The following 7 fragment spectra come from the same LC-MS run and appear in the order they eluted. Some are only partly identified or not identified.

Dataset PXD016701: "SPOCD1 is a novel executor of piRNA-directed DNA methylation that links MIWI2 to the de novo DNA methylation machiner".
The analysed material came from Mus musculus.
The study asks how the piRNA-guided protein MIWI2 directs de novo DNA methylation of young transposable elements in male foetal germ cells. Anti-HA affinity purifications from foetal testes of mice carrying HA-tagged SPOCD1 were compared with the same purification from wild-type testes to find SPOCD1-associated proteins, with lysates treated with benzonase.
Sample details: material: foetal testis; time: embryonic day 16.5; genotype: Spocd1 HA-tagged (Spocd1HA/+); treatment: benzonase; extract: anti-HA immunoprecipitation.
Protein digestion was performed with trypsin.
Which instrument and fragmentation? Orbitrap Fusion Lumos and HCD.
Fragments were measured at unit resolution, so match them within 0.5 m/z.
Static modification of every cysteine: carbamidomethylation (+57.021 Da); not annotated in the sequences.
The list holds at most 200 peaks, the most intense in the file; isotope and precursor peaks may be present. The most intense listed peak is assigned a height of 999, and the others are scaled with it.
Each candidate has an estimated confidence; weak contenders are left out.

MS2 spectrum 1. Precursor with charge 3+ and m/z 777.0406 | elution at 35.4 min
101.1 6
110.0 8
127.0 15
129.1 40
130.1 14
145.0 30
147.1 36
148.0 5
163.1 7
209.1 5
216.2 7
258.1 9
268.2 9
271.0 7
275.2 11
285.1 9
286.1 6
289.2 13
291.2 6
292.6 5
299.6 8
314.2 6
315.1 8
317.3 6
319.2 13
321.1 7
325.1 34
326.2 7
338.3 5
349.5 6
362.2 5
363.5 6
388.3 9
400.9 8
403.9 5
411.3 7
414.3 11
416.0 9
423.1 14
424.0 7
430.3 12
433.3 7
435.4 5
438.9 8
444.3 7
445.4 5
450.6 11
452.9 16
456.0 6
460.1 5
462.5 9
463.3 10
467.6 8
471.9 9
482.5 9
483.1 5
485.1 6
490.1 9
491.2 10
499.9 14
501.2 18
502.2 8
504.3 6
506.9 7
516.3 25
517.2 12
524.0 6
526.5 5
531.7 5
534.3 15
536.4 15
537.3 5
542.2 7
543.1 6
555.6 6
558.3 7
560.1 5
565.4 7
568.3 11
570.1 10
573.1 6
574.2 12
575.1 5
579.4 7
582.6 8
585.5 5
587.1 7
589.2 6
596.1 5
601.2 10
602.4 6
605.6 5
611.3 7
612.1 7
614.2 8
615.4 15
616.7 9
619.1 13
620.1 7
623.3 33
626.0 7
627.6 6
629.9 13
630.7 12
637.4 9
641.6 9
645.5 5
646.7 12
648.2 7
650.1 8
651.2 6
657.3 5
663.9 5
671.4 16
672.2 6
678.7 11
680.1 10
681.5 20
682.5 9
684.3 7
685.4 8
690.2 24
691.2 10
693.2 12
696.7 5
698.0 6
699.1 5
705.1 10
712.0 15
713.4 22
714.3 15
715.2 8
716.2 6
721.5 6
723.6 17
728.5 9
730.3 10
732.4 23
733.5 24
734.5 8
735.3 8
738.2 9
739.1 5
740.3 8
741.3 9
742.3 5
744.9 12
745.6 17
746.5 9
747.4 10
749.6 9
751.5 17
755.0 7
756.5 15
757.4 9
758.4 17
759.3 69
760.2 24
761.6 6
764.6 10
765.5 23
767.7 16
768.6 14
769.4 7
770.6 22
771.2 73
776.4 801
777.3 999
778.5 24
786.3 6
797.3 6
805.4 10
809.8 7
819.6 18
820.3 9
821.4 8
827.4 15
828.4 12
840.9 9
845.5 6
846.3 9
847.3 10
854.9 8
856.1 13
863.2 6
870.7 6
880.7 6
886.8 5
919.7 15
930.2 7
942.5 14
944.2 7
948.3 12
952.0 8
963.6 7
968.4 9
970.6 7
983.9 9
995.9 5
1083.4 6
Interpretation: KRPWTSPDDSSQDHAEGASKK via the M+2 peak
ID confidence: 99%
Competing matches: none
Modifications: none
Organism: Mus musculus
Fragment ions:
  129.1 y1-H2O
  147.1 y1
  623.3 y12++
  690.2 y7
  819.6 b14++
  756.5 b6
  827.4 y8
  942.5 y9
  275.2 y2
  568.3 b4
  691.2 y7 iso1
  757.4 b6 iso1
  968.4 b8
  854.9 b15++
  110.0 immonium H
  579.4 y11++
  433.3 y4
  1083.4 b9
  880.7 y17++
  362.2 y3

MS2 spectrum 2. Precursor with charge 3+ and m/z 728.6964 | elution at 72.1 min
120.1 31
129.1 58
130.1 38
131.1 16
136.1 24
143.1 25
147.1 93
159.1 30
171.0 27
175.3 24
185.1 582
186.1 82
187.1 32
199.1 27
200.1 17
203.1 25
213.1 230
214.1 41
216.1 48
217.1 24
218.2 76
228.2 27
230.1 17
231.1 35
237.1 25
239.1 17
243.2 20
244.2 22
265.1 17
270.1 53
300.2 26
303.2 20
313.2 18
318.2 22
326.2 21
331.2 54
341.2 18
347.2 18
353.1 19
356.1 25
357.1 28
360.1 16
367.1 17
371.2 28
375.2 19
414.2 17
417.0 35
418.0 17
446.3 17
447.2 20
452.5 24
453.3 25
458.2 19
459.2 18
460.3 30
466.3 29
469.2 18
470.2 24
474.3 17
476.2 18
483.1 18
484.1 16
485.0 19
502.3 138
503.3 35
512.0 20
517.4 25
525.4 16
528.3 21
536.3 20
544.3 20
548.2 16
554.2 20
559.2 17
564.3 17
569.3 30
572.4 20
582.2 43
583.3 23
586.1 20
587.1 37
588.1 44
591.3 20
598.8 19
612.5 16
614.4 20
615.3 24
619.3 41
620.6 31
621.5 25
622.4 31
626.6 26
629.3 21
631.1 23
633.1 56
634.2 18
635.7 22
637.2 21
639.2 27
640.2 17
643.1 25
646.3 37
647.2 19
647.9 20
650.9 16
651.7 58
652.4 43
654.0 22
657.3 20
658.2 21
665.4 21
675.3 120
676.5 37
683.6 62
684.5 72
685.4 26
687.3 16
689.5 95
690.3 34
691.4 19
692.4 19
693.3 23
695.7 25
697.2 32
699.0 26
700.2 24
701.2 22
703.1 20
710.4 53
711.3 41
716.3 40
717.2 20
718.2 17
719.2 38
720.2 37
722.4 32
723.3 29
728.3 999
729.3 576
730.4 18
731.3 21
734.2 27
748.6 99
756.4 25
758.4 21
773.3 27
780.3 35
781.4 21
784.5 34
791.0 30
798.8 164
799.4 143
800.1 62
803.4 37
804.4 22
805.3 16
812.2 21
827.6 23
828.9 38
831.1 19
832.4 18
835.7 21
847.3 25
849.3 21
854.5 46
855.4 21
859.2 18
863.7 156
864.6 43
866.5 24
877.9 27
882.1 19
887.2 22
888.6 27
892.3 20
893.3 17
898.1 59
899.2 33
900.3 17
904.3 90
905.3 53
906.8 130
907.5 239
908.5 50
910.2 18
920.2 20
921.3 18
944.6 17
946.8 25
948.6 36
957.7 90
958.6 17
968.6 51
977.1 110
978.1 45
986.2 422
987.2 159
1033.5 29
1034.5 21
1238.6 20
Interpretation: VLGTSETEEGFETKSQELAK via the M+1 peak
ID confidence: 99%
Competing matches: none
Modifications: none
Organism: Mus musculus
Fragment ions:
  185.1 a2
  986.2 y18++
  213.1 b2
  798.8 y14++ or b15++
  863.7 y15++
  502.3 b10++
  906.8 y16++
  675.3 y6
  977.1 y18-H2O++
  748.6 y13++
  147.1 y1
  957.7 y17++
  904.3 y8
  218.2 y2
  683.6 y12++
  898.1 y16-H2O++
  129.1 y1-H2O
  331.2 y3
  905.3 y8 iso1
  270.1 b3
  676.5 y6 iso1
  803.4 y7
  120.1 immonium F
  460.3 y4
  371.2 b4
  804.4 y7 iso1
  458.2 b5

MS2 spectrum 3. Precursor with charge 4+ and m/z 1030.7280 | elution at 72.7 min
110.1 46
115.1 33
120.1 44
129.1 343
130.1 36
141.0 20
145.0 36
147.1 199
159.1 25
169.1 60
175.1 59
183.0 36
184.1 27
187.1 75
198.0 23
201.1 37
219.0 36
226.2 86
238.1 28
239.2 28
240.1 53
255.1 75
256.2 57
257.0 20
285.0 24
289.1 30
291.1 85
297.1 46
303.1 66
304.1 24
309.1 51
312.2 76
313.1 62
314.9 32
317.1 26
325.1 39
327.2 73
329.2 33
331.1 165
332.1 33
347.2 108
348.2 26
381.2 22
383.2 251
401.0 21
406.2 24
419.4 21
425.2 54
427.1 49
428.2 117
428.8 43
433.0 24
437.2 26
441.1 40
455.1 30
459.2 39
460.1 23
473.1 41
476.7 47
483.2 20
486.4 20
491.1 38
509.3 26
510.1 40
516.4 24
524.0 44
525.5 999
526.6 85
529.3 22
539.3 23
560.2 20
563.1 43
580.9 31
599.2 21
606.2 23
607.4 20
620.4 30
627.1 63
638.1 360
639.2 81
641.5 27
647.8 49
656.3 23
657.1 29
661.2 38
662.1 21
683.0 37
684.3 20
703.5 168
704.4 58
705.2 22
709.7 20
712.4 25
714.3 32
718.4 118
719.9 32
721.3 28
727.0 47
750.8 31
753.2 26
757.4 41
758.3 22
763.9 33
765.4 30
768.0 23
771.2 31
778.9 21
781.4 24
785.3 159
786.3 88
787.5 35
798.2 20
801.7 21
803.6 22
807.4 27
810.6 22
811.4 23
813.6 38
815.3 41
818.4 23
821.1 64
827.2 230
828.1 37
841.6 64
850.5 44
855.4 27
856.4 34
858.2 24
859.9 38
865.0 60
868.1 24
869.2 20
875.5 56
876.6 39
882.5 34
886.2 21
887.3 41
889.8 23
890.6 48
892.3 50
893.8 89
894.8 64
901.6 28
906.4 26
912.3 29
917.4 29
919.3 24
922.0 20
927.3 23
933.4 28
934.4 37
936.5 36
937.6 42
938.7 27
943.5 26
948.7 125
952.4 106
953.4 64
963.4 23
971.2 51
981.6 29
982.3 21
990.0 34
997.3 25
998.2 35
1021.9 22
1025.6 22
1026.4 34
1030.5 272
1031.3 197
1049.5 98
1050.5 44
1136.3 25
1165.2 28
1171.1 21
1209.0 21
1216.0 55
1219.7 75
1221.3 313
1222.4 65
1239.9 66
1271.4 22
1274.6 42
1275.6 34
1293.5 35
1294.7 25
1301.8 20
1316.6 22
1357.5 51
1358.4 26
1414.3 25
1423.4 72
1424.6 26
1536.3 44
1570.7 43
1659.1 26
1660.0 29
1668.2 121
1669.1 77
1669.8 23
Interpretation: GSGEKPASAPVDDTESLHSQGEEEFEMPQPPHGHVLHR via the M+1 peak
ID confidence: 95%
Competing matches: none
Modifications: none
Fragment ions:
  525.5 y9++
  638.1 y11++
  1221.3 y33+++
  703.5 y12++
  331.1 b4
  785.3 b9
  1668.2 y29++
  718.4 y6
  428.2 y7++
  952.4 y8
  1049.5 y9
  893.8 y23+++
  786.3 b9 iso1
  312.2 y2
  175.1 y1
  425.2 y3
  1050.5 y9 iso1
  120.1 immonium F
  1274.6 y11
  459.2 b5
  145.0 b2
  1275.6 y11 iso1
  714.3 b8
  855.4 y7

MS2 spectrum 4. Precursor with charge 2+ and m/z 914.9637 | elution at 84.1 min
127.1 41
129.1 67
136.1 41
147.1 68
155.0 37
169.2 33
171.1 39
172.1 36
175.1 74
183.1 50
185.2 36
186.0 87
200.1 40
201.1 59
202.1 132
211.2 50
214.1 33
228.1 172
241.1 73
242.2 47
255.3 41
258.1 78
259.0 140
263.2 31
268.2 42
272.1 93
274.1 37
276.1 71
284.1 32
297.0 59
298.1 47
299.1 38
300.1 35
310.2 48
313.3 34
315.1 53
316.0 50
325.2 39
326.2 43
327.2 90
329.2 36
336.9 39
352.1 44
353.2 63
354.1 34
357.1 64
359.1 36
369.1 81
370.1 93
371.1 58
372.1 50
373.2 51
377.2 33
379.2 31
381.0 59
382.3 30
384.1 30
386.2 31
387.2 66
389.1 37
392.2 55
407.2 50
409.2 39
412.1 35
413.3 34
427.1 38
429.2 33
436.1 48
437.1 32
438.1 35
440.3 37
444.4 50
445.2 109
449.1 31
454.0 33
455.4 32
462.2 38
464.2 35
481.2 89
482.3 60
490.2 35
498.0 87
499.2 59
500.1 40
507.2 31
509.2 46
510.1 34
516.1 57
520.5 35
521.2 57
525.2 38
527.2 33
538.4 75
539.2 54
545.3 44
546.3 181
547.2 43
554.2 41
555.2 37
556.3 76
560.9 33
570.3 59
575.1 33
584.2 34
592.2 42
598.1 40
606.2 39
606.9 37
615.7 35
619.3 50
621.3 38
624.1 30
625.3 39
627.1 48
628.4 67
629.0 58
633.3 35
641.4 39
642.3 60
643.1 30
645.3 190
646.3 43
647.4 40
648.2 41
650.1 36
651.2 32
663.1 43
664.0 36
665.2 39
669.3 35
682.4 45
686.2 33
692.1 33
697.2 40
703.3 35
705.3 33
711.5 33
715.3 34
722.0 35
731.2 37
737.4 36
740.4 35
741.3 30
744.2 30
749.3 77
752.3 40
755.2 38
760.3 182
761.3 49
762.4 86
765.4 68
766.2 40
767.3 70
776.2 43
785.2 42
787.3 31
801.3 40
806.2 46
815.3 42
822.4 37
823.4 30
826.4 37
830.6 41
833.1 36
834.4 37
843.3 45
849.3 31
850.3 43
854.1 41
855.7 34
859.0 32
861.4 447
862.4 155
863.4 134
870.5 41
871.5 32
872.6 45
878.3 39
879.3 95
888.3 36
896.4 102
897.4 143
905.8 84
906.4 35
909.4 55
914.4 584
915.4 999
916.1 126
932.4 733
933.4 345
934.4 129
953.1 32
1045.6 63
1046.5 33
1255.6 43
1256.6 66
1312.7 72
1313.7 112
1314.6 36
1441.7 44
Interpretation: SNGQEGPLLATDVTGNVR via the M+1 peak
ID confidence: 99%
Competing matches: none
Modifications: none
Organism: Mus musculus
Fragment ions:
  932.4 y9
  861.4 y8
  933.4 y9 iso1
  645.3 y6
  760.3 y7
  546.3 y5
  862.4 y8 iso1
  259.0 b3
  202.1 b2
  445.2 y4
  896.4 b9
  879.3 b9-NH3
  370.1 b4-NH3
  369.1 b4-H2O
  556.3 b6-NH3
  175.1 y1
  241.1 b3-H2O
  1312.7 y13
  765.4 b8-H2O
  387.2 b4
  1045.6 y10
  642.3 a7
  516.1 b5
  761.3 y7 iso1
  1441.7 y14
  547.2 y5 iso1
  646.3 y6 iso1
  1255.6 y12
  427.1 y4-H2O
  274.1 y2
  359.1 a4
  1046.5 y10 iso1

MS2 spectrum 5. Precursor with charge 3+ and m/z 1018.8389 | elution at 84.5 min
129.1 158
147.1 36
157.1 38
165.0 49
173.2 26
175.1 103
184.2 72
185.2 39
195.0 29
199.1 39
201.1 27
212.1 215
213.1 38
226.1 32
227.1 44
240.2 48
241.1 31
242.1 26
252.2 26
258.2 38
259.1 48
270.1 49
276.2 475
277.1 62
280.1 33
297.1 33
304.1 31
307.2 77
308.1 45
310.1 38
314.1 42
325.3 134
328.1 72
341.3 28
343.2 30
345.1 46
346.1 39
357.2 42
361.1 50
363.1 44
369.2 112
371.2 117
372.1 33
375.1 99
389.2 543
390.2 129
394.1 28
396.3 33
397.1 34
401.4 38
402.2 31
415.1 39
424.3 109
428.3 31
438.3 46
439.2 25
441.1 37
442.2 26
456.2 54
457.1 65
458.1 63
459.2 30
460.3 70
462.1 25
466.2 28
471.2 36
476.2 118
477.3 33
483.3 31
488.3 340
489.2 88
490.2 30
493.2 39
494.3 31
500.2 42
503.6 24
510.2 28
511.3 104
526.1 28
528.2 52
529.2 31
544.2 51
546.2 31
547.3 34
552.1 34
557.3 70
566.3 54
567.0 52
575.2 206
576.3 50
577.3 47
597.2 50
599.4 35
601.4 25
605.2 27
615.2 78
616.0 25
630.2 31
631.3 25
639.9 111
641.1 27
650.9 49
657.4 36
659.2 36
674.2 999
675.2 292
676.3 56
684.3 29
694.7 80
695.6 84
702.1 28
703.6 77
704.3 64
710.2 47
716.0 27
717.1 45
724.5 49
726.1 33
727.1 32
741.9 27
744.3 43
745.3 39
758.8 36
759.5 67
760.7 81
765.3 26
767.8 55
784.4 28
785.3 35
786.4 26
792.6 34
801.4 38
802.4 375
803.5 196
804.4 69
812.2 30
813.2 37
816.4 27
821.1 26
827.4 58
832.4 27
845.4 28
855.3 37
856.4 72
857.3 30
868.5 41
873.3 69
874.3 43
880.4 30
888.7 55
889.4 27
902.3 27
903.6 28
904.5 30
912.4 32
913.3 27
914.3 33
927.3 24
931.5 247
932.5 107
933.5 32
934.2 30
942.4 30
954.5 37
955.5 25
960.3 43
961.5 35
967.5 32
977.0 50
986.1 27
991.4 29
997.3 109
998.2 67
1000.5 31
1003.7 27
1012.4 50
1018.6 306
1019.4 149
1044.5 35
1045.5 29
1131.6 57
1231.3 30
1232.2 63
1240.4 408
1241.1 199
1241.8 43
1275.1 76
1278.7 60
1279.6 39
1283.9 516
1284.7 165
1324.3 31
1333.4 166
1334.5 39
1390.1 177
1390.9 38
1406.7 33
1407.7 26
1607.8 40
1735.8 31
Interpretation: M[+15.9949]KLVSPETEASEESLQFSLEKPTTAER via the M+1 peak
ID confidence: 80%
Competing matches: M[+15.9949]KLVSPETEASEESLQ[+0.9840]FSLEKPTTAER 15%
Fragment ions for the leading candidate:
  674.2 y6
  389.2 b3
  1283.9 y23++
  276.2 b2
  1240.4 y22++
  802.4 y7
  488.3 b4
  675.2 y6 iso1
  931.5 y8
  575.2 b5
  803.5 y7 iso1
  1390.1 y25++
  1333.4 y24++
  390.2 b3 iso1
  476.2 y4
  371.2 b3-H2O
  639.9 y11++
  932.5 y8 iso1
  175.1 y1
  375.1 y3
  489.2 b4 iso1
  760.7 y13++
  1278.7 y11
  1131.6 y10
  576.3 b5 iso1
  1279.6 y11 iso1
  801.4 b7
  1044.5 y9
  477.3 y4 iso1
  372.1 b3-H2O iso1
  1406.7 y12
  1735.8 y15
  304.1 y2
  1045.5 y9 iso1
  1407.7 y12 iso1

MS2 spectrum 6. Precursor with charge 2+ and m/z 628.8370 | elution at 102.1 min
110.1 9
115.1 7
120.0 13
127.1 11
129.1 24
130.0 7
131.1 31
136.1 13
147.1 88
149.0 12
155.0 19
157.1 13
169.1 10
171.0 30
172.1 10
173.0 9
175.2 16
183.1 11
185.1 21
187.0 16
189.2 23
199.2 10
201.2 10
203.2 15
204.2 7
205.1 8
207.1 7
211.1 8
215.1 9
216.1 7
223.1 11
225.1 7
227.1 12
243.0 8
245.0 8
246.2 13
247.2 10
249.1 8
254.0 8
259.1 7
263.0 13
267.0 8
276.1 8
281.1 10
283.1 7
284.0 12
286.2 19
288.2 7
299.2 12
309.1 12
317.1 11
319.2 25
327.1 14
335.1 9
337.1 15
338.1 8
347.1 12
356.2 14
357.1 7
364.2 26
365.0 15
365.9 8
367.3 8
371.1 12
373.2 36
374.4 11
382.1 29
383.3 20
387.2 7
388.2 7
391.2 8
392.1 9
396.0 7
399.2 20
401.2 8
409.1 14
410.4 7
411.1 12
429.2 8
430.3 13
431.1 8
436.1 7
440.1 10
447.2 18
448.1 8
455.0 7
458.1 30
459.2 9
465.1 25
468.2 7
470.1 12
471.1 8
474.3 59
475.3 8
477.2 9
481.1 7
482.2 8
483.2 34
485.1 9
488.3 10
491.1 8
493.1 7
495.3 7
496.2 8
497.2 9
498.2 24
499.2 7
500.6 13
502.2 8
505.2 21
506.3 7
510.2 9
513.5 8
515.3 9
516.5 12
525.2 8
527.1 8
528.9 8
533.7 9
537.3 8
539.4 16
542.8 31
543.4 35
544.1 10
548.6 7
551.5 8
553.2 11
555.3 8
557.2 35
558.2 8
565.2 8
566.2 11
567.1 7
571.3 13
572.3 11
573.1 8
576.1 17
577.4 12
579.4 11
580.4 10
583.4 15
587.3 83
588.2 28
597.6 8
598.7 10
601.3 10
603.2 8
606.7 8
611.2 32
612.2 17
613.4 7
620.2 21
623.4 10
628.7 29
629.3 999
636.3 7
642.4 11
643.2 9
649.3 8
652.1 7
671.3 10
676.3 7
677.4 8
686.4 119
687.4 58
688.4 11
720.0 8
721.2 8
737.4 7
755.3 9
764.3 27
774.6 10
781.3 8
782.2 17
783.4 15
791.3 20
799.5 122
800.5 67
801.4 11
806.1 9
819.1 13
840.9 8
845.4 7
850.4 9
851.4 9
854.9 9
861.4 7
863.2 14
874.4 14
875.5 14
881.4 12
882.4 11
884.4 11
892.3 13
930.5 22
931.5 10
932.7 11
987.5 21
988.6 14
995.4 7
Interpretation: N[+0.9840]GPGMLVLTPTR
ID confidence: 95%
Competing matches: none
Modifications: deamidation on N1
Organism: Mus musculus
Fragment ions:
  799.5 y7
  686.4 y6
  587.3 y5
  800.5 y7 iso1
  474.3 y4
  687.4 y6 iso1
  373.2 y3
  458.1 b5
  588.2 y5 iso1
  930.5 y8
  987.5 y9
  155.0 b2-H2O
  175.2 y1
  327.1 b4
  988.6 y9 iso1
  356.2 y3-NH3
  157.1 y1-H2O
  309.1 b4-H2O
  884.4 b9
  553.2 b6-H2O
  931.5 y8 iso1
  440.1 b5-H2O
  459.2 b5 iso1
  475.3 y4 iso1
  276.1 y2
  259.1 y2-NH3

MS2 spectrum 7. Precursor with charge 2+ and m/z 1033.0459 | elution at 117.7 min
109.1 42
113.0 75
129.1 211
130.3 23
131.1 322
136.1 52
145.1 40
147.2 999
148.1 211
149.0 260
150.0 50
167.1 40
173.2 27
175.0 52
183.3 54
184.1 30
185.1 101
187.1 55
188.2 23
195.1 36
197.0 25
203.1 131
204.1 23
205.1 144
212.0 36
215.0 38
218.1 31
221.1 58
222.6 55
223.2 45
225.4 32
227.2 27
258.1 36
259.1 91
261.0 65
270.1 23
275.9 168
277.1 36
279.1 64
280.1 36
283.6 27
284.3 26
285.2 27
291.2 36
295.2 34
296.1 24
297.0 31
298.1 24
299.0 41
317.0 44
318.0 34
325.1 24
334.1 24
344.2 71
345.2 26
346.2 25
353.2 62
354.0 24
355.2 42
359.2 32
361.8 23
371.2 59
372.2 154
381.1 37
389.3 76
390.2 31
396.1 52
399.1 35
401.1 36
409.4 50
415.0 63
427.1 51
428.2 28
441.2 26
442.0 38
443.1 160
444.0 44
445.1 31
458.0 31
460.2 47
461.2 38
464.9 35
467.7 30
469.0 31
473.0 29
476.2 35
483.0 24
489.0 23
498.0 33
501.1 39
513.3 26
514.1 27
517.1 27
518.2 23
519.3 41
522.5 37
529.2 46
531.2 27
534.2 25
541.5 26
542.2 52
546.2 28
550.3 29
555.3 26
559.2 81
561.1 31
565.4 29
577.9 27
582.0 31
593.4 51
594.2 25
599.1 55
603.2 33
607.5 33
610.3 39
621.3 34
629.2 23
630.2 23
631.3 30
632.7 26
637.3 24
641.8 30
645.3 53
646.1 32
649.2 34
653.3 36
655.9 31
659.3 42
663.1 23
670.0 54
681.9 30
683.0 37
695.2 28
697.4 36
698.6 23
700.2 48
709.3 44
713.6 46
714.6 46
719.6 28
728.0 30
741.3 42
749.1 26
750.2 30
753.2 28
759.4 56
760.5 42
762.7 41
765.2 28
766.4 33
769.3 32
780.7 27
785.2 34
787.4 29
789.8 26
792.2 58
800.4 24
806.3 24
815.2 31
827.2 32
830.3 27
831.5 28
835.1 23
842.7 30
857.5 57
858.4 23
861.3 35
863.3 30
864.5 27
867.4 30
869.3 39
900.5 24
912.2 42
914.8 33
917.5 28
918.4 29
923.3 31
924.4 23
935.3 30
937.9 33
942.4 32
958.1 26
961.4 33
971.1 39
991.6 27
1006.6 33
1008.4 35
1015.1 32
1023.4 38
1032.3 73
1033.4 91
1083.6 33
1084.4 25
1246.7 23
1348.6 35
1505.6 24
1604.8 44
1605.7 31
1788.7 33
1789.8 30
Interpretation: Q[+0.9840]M[+15.9949]LAVSATYPEVLANALTR
ID confidence: 75%
Competing matches: QM[+15.9949]LAVSATYPEVLANALTR via the M+1 peak 10%
Fragment ions for the leading candidate:
  275.9 y2
  443.1 b4-H2O
  372.2 b3-H2O or y3-NH3
  259.1 b2-H2O or y2-NH3
  389.3 y3
  857.5 y8
  645.3 y6
  136.1 immonium Y
  175.0 y1
  460.2 y4
  444.0 b4-H2O iso1
  1604.8 y15
  1083.6 y10
  630.2 b6-NH3
  858.4 y8 iso1
  1246.7 y11